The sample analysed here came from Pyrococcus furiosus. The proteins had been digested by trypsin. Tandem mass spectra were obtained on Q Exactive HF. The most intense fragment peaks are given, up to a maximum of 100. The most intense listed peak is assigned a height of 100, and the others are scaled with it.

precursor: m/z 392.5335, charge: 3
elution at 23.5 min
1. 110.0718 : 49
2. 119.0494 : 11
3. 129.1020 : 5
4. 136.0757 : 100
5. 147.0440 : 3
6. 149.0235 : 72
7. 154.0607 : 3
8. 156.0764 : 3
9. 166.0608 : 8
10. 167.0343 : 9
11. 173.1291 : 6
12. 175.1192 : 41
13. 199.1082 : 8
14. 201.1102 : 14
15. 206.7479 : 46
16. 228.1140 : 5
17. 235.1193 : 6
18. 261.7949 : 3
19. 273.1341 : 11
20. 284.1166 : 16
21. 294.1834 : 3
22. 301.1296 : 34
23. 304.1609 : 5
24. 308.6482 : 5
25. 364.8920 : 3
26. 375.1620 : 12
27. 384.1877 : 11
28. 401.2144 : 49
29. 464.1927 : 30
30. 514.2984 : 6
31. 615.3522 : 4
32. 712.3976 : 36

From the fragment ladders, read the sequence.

With m/z 392.5335 and charge 3+, the precursor has a neutral mass of 1174.579 Da.

Starting from water plus a proton (19.018), the y series reads from the C-terminus:
y1 175.1192: +156.1014 = R
y2 304.1609: +129.0417 = E
y3 401.2144: +97.0535 = P
y4 514.2984: +113.0840 = L/I
y5 615.3522: +101.0538 = T
y6 712.3976: +97.0454 = P
From the last y ion up to MH+: 463.19 = residues not identified by this step

These singly charged ions give only part of the sequence: <463.19>PTLPER. L stands for leucine or isoleucine, which have the same mass.

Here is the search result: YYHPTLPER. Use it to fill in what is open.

YYH weighs 463.186, for the gap of 463.19.
The whole peptide comes to 1174.577 Da, against 1174.579 measured.

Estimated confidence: 0.99
Peak assignments: H immonium 110.0718; Y immonium 136.0757; y1 175.1192; int(PT) 199.1082; y3++ 201.1102; int(HP) 235.1193; int(YH-CO) 273.1341; int(YH) 301.1296; y2 304.1609; y3-NH3 384.1877; y3 401.2144; b3 464.1927; y4 514.2984; y5 615.3522; y6 712.3976